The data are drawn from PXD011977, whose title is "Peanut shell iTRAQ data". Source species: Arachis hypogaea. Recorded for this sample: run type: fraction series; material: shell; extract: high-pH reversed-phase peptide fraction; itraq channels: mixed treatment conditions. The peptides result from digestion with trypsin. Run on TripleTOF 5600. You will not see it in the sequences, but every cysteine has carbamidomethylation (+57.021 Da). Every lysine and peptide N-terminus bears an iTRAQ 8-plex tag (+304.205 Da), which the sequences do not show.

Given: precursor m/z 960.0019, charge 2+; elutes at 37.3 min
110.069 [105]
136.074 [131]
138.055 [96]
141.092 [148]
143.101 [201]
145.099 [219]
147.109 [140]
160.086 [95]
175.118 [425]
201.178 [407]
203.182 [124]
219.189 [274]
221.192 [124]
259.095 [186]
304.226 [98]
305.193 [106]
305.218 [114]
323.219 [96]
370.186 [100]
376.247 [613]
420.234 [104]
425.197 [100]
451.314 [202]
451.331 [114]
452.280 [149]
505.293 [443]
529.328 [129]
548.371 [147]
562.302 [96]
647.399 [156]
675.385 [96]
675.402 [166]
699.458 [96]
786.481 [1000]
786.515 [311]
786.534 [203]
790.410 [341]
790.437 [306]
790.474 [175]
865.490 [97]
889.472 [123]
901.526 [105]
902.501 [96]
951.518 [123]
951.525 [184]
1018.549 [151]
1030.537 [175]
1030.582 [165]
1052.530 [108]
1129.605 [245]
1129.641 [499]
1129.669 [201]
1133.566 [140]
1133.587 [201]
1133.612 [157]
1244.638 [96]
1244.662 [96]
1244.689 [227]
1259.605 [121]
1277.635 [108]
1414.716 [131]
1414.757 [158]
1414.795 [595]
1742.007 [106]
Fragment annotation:
m/z 175.12: y1+ +R
m/z 699.46: y7+
m/z 786.48: y8+ +S
m/z 901.53: y9+ +D
m/z 1030.54: y10+ +E
m/z 1129.61: y11+ +V
m/z 1244.64: y12+ +D
m/z 1414.76: y14+ +GL
m/z 376.25: b1+ +A
m/z 505.29: b2+ +E
m/z 675.40: b4+ +GL
m/z 790.44: b5+ +D
m/z 1018.55: b7+ +VE
m/z 1133.57: b8+ +D
m/z 1277.64: b10+ +SG
m/z 1259.61: b10-H2O+
m/z 951.52: precursor-NH3++
Leading candidate: AEGLDVEDSGLAALVR
How sure: high
Chemical formula: C75[13C]7H139N22[15N]O29
Explained intensity: 36%
Bond coverage: 10 of 15
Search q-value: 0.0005
Precursor neutral mass: 1917.989 Da
Residues the ladder does not order: G3-L4, L11-V15